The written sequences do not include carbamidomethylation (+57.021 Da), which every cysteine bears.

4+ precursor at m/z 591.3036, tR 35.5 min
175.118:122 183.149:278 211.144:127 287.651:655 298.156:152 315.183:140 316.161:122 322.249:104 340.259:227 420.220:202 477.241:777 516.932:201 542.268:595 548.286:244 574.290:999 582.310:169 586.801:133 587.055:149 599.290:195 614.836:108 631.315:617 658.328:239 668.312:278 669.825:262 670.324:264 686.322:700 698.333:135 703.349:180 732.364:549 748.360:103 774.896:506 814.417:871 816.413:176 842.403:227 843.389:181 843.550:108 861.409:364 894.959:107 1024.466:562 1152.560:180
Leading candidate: GNRVDGSKPIWKYETGPGGTSR
Estimated probability: 0.99
Molecular formula: C102H160N32O33; Calculated mass: 2361.1826 Da; Explained intensity: 84%; Species: Homo sapiens
Labelled peaks: 574.290 -> y6 | 814.417 -> b8 | 477.241 -> y5 | 686.322 -> b7 | 287.651 -> y6²⁺ | 631.315 -> y7 | 542.268 -> b5 | 1024.466 -> y10 | 732.364 -> y8 | 774.896 -> y14²⁺ | 861.409 -> y9 | 183.149 -> internal-PI-CO | 668.312 -> b7-H2O | 670.324 -> y12²⁺ iso1 | 669.825 -> y12²⁺ | 658.328 -> a7 | 420.220 -> y4 | 516.932 -> y14³⁺ | 599.290 -> b6 | 843.389 -> y9-H2O | 1152.560 -> y11 | 587.055 -> precursor-H2O⁴⁺ iso1 | 315.183 -> internal-WK | 586.801 -> precursor-H2O⁴⁺ | 211.144 -> internal-PI | 175.118 -> y1 | 316.161 -> y7²⁺ | 894.959 -> b16²⁺

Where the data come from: Species: Homo sapiens. Conditions of this sample: strain: U2OS; treatment: hydroxyurea; time: 24 h; extract: His10-SUMO-2 conjugate purification (denaturing). Digestion protease: trypsin. MS/MS fragmentation: HCD.